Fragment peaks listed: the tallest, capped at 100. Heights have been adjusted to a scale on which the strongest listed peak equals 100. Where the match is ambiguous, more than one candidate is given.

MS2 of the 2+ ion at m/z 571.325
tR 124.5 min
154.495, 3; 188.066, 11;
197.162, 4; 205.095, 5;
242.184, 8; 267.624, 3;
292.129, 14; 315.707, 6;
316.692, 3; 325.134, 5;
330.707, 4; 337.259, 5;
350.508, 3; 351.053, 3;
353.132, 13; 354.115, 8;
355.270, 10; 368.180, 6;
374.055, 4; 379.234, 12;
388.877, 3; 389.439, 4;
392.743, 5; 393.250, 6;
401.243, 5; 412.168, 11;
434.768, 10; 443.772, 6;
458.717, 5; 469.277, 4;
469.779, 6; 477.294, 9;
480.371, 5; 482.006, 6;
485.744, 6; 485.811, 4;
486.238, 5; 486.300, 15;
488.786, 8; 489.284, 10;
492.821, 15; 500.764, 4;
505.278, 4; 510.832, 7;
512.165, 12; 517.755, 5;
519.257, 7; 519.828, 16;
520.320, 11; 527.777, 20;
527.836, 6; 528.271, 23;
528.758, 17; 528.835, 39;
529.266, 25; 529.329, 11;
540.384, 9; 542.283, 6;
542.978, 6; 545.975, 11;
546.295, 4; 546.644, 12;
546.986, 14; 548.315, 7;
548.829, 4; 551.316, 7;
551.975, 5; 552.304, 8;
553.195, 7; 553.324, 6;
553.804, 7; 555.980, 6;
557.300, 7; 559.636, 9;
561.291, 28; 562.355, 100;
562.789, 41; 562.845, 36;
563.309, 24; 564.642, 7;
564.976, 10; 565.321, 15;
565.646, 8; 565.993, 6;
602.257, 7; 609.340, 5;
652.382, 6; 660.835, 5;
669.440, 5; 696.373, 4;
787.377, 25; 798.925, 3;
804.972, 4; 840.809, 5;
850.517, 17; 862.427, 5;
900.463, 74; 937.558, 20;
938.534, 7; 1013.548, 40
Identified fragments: 205.095 = y1 | 292.129 = y2 | 602.257 = y4 | 787.377 = y6 | 900.463 = y7 | 1013.548 = y8 | 242.184 = b2 | 355.270 = b3 | 540.384 = b5 | 850.517 = b7 | 937.558 = b8 | 469.277 = b8^2 | 337.259 = b3-18 | 669.440 = b6-18
Plausible peptides:
1) KILGKFYSW [0.99]
Modifications: none | Calculated mass: 1140.6332 Da | Share of listed intensity explained: 22% | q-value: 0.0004 | Neutral mass: 1140.635 Da

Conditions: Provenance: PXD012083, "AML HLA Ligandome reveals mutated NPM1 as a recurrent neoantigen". The sample under study is from Homo sapiens. The study profiles HLA class I and class II (HLA-DR) ligandomes of primary acute myeloid leukemia tumor samples and two AML cell lines to look for endogenous neoantigens from recurrent shared mutations such as NPM1. Thirteen patient PBMC samples were each measured three times with complementary acquisition methods on an Orbitrap Elite, and the cell lines were measured on a Fusion Lumos. Sample details: material: peripheral blood mononuclear cells; clinical group: acute myeloid leukemia; extract: HLA-bound peptides (immunoprecipitation). Digestion enzyme: none used. Fragmentation by CID.